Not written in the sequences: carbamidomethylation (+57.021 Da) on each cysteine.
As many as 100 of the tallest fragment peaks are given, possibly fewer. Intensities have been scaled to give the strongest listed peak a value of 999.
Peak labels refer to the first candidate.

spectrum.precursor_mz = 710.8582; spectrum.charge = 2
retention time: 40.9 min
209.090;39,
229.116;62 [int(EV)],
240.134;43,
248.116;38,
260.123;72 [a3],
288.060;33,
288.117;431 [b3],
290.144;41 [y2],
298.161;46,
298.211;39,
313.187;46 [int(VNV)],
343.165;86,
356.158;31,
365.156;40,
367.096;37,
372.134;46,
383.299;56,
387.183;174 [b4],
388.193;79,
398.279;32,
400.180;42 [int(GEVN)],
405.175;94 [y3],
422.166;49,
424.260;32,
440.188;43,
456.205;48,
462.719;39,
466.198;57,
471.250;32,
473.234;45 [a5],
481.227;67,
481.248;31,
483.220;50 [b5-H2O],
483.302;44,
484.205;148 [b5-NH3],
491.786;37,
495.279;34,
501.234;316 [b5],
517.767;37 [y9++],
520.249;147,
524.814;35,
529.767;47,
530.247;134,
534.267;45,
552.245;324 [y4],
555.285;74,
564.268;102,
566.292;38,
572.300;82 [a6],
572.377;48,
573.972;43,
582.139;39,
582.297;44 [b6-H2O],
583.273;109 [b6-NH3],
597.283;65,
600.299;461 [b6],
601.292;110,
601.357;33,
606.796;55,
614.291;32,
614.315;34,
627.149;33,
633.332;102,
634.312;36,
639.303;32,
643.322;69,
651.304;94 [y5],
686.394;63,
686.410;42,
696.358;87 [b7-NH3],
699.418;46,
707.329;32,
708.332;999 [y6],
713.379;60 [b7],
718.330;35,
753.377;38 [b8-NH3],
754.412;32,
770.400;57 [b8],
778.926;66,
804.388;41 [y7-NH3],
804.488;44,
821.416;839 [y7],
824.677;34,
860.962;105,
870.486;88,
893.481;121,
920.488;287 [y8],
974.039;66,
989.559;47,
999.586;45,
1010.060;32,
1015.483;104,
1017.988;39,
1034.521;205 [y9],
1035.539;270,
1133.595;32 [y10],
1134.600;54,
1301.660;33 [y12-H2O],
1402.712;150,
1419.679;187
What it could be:
#1 TGEVNVLGVFDDR, probability 0.99
Mods: none | Precursor error: +1.7 ppm | Matched intensity: 56% | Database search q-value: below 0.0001 | Organism: Caulobacter vibrioides | Neutral mass: 1419.702 Da | Order taken from the database: T1-E3, D12-R13

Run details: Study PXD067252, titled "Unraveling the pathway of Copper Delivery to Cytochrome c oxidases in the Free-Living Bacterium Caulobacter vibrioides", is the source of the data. The analysed material came from Caulobacter vibrioides NA1000. The proteins underwent trypsin digestion. What were the spectra measured on? timsTOF Pro.